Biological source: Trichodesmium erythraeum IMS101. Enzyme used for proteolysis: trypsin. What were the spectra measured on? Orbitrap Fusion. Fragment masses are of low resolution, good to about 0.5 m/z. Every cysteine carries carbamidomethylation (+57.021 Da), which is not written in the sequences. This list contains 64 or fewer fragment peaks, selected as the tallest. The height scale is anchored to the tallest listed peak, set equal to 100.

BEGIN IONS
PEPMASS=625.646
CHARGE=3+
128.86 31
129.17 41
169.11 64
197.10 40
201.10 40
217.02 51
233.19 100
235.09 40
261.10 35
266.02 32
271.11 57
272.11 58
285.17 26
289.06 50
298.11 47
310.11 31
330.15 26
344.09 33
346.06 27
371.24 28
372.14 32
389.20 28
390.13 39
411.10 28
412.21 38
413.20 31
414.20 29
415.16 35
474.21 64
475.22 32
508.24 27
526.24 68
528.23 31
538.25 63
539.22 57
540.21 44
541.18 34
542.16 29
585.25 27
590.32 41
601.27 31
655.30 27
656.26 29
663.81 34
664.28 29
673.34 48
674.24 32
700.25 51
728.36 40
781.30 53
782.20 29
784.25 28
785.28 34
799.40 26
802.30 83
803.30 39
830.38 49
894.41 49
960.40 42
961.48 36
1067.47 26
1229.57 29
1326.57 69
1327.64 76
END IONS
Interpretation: LFCKPAENIEFHQNK (almost certain, 99%)
PTMs: only the fixed ones | Formula: C84H127N23O24S | Calculated monoisotopic mass: 1873.9145 Da | Intensity explained: 29% | Backbone bonds with an ion: 9 of 14 | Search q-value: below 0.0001 | Organism: Trichodesmium erythraeum | Observed mass: 1873.916 Da
Marked peaks: 233.19 [a2] | 261.10 [y2 or b2] | 344.09 [y8+++] | 371.24 [y3-H2O] | 389.20 [y3] | 508.24 [y4-H2O] | 526.24 [y4] | 656.26 [y5-NH3] | 663.81 [y11++] | 673.34 [y5] | 728.36 [y12++] | 784.25 [y6-H2O] | 802.30 [y6] | 803.30 [y6 13C] | 960.40 [b8] | 1229.57 [y10] | 1326.57 [y11]